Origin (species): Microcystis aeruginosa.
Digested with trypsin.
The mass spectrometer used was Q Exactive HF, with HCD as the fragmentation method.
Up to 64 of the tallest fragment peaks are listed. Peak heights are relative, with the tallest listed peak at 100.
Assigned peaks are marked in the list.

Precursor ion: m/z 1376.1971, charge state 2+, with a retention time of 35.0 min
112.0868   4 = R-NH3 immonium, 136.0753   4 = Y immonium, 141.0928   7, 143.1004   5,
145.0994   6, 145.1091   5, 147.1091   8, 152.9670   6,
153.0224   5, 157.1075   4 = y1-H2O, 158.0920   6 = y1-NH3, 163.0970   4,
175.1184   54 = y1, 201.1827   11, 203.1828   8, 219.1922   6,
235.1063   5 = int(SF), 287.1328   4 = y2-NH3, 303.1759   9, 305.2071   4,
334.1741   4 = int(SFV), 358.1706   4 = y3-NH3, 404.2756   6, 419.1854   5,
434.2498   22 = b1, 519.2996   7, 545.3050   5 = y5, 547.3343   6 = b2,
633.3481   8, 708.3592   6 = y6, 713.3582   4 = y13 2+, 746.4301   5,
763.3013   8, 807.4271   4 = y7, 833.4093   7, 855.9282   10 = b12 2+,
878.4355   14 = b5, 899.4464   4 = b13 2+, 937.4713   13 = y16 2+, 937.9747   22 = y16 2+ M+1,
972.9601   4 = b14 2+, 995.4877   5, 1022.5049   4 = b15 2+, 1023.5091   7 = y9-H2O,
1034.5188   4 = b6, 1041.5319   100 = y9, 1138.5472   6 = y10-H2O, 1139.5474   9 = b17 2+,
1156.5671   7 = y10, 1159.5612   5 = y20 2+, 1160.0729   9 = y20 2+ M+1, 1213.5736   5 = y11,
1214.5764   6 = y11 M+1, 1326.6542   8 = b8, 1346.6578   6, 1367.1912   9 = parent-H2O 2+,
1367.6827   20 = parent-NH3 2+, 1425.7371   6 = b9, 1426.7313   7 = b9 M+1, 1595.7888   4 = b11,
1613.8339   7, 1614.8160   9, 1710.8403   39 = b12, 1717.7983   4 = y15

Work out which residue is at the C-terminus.
Arginine, i.e. R.

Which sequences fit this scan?
[iTRAQ8plex]-ELSEDRYEVIGN[Deamidated]SFVYAVAER [high]

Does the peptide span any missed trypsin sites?
No cut occurred after R6, so the count is 1.

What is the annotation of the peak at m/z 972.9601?
Peak at m/z 972.9601, assigned b14 2+: the first 14 residues (ELSEDRYEVIGNSF), charge 2+.